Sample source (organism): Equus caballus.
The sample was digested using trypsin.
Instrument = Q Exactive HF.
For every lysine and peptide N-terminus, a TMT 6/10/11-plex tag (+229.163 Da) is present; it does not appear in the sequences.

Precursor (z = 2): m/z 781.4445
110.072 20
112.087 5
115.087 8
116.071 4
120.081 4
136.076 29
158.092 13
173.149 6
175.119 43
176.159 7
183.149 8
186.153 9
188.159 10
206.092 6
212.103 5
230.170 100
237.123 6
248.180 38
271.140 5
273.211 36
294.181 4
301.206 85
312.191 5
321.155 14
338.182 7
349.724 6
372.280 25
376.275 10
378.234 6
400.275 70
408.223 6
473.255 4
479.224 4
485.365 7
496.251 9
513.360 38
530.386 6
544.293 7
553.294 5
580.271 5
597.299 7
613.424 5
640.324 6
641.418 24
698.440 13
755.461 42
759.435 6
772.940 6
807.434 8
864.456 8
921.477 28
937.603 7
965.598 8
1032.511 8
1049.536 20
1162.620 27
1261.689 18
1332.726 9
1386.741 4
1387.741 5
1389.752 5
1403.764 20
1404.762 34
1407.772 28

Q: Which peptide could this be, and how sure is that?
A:
#1 AVLQGGPLTGTYR (0.99)

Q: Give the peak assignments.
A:
| m/z | ion |
|---|---|
| 112.09 | immonium R-NH3 |
| 136.08 | immonium Y |
| 158.09 | y1-NH3 |
| 175.12 | y1 |
| 212.10 | int. GGP |
| 230.17 | intact tag |
| 273.21 | a1 |
| 294.18 | int. PLT-H2O |
| 301.21 | b1 |
| 312.19 | int. PLT |
| 321.16 | y2-NH3 |
| 338.18 | y2 |
| 372.28 | a2 |
| 400.28 | b2 |
| 479.22 | y4-NH3 |
| 485.37 | a3 |
| 496.25 | y4 |
| 513.36 | b3 |
| 580.27 | y5-NH3 |
| 597.30 | y5 |
| 613.42 | a4 |
| 641.42 | b4 |
| 698.44 | b5 |
| 755.46 | b6 |
| 772.94 | precursor-NH3++ |
| 807.43 | y7 |
| 864.46 | y8 |
| 921.48 | y9 |
| 937.60 | a8 |
| 965.60 | b8 |
| 1032.51 | y10-NH3 |
| 1049.54 | y10 |
| 1162.62 | y11 |
| 1261.69 | y12 |